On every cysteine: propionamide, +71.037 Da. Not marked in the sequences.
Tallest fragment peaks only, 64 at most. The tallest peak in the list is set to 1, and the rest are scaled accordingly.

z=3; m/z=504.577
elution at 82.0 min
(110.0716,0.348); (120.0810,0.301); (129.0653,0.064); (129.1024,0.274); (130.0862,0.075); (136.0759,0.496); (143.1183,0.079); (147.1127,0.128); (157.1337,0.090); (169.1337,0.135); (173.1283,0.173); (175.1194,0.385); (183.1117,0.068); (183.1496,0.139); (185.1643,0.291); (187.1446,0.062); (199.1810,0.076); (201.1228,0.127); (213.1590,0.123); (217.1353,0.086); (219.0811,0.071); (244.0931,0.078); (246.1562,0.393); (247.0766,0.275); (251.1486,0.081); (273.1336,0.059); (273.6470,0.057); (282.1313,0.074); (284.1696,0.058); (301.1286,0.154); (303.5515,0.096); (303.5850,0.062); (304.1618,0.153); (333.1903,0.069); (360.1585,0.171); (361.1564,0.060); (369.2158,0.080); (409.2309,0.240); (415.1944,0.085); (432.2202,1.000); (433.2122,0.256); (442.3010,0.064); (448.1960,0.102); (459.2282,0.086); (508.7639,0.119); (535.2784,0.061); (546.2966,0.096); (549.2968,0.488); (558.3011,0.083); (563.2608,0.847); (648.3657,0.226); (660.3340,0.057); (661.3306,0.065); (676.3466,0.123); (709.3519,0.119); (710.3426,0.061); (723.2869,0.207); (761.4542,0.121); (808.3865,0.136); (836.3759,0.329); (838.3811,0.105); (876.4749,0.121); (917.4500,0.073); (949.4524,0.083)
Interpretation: YHFSMGLLMGEAR [firm]
Monoisotopic mass: 1510.7061 Da
Share of listed intensity explained: 48%
Protein match: Glutamine--tRNA ligase (QARS1, Q3MHH4)
Taxon: Bos taurus
Peak annotations: {"y1+": 175.1194, "y2+": 246.1562, "y4+": 432.2202, "y5+": 563.2608, "y5++": 282.1313, "y6+": 676.3466, "b2+": 301.1286, "b3+": 448.1960, "b6+": 723.2869, "b7+": 836.3759, "b8+": 949.4524, "y4-NH3+": 415.1944, "a2+": 273.1336, "a7+": 808.3865, "SM internal": 219.0811, "immonium H": 110.0716, "immonium F": 120.0810, "immonium Y": 136.0759}

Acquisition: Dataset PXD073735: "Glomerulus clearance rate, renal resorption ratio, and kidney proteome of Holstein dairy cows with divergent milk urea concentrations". The sample was sourced from Bos taurus. The sample: strain: German Holstein; material: kidney cortex and medulla; medium: total mixed ration, 15% crude protein. Proteins were cut into peptides with trypsin. Source instrument: Q Exactive HF.